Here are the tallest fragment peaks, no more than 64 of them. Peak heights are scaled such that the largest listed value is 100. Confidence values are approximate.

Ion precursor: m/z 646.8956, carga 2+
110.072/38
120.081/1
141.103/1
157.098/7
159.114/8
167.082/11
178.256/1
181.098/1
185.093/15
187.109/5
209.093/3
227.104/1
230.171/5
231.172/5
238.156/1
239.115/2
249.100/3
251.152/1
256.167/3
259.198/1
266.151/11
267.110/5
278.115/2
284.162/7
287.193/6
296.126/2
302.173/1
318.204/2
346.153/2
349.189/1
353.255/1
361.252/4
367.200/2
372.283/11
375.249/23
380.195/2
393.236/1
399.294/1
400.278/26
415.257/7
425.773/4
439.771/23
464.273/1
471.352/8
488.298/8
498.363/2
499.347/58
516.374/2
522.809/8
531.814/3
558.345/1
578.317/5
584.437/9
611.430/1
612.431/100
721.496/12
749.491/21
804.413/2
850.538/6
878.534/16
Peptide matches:
- [TMT6plex]-GIVLHEPSVL (prob. 99%)
Monoisotopic mass: 1291.7703 Da
Mass error: +4.9 ppm
Matched intensity: 92%
Cleavages seen: 8 of 9
Species: Desulfitobacterium hafniense
Observed mass: 1291.777 Da
Termini: one end was not made by the enzyme
Ion assignments: [(110.072, "imm(H)"), (157.098, "int. PS-CO"), (159.114, "int. SV-CO"), (167.082, "int. PS-H2O"), (185.093, "int. PS"), (187.109, "int. SV"), (209.093, "int. EP-H2O"), (227.104, "int. EP"), (230.171, "whole tag"), (231.172, "y2"), (239.115, "int. HE-CO"), (249.100, "int. HE-H2O"), (251.152, "int. LH"), (259.198, "a1"), (266.151, "int. PSV-H2O"), (267.110, "int. HE"), (284.162, "int. PSV"), (287.193, "b1"), (318.204, "y3"), (372.283, "a2"), (375.249, "b5^2"), (380.195, "int. LHE"), (400.278, "b2"), (415.257, "y4"), (439.771, "b6^2"), (471.352, "a3"), (488.298, "b7^2"), (499.347, "b3"), (522.809, "b8-H2O^2"), (531.814, "b8^2"), (584.437, "a4"), (612.431, "b4"), (721.496, "a5"), (749.491, "b5"), (850.538, "a6"), (878.534, "b6")]

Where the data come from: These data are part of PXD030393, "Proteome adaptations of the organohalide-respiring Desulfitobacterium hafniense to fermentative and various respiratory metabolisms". Origin (species): Desulfitobacterium hafniense DCB-2. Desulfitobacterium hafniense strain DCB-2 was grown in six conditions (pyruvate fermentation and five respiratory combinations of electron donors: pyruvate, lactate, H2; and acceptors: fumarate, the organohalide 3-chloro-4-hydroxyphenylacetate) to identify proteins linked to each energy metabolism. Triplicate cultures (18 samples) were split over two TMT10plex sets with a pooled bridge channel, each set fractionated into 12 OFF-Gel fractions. Sample details: strain: DCB-2; material: cells; extract: OFF-Gel peptide fraction; fraction: 05. Digestion of the proteins employed trypsin. Data were collected with HCD fragmentation on Orbitrap Fusion Lumos.